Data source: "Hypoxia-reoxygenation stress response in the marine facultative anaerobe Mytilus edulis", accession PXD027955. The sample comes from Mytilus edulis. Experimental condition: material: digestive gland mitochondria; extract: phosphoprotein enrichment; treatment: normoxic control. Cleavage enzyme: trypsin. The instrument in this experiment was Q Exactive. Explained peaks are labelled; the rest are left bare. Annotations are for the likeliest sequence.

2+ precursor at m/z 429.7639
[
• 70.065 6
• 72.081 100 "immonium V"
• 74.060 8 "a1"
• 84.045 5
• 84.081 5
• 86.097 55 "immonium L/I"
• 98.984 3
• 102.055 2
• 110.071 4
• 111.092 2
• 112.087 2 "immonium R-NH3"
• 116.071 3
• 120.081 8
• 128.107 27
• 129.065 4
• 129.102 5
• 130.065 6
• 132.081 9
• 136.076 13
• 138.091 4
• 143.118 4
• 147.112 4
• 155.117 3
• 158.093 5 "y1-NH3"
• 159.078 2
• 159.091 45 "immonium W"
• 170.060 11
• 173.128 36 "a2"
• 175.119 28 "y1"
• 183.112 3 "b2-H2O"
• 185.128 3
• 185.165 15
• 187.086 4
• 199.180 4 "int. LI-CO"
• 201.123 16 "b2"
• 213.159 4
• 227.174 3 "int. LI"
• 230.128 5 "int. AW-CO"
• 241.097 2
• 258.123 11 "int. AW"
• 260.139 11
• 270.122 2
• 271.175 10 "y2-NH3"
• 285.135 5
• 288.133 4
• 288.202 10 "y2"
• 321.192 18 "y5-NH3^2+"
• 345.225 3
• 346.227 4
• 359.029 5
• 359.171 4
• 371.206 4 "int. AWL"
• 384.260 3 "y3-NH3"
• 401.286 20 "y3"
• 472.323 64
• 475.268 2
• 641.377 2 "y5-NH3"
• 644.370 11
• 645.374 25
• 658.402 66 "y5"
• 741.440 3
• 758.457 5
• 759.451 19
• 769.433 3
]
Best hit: TVAWLIR (prob. 0.80); alternatively TVWALIR (prob. 0.05)
The peaks leave doubt about the order of one residue pair.